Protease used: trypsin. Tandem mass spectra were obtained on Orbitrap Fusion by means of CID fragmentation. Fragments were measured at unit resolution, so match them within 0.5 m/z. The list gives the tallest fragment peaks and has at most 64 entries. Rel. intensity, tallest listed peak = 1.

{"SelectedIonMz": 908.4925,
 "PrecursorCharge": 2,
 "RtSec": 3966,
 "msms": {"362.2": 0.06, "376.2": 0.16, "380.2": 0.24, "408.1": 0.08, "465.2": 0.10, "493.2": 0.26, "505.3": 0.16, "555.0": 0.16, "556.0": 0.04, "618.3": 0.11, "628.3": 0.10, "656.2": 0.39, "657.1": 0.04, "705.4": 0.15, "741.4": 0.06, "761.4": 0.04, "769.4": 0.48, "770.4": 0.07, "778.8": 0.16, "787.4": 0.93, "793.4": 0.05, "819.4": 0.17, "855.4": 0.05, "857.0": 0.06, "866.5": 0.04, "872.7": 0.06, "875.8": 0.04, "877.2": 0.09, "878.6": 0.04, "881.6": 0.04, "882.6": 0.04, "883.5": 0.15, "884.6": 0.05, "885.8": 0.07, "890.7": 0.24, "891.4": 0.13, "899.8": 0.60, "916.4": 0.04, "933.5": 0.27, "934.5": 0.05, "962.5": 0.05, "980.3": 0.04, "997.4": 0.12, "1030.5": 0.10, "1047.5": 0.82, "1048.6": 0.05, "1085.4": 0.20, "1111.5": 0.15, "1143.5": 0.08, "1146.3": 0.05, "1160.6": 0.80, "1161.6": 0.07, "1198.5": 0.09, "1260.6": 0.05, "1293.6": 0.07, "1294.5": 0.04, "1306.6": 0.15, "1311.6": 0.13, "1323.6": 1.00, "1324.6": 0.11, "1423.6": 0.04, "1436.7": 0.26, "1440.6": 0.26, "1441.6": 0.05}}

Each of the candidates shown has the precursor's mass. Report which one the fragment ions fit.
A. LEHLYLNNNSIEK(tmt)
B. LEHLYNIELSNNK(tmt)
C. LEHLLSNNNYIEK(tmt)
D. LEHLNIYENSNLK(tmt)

LEHLYLNNNSIEK(tmt), option A. b and y ions with a match: 22 for A, 12 for B, 12 for C and 9 for D.

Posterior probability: 0.99
What each peak is: 362.2: b3-H2O | 376.2: y1 | 380.2: b3 | 465.2: a4 | 493.2: b4 | 505.3: y2 | 618.3: y3 | 628.3: a5 | 656.2: b5 | 657.1: b5+i | 705.4: y4 | 741.4: a6 | 769.4: b6 | 770.4: b6+i | 787.4: y11^2 | 819.4: y5 | 855.4: a7 | 866.5: b7-NH3 | 883.5: b7 | 884.6: b7+i | 899.8: p-H2O^2 | 916.4: y6-NH3 | 933.5: y6 | 934.5: y6+i | 997.4: b8 | 1030.5: y7-NH3 | 1047.5: y7 | 1048.6: y7+i | 1111.5: b9 | 1143.5: y8-NH3 | 1160.6: y8 | 1161.6: y8+i | 1198.5: b10 | 1293.6: b11-H2O | 1306.6: y9-NH3 | 1311.6: b11 | 1323.6: y9 | 1324.6: y9+i | 1423.6: b12-NH3 | 1436.7: y10 | 1440.6: b12 | 1441.6: b12+i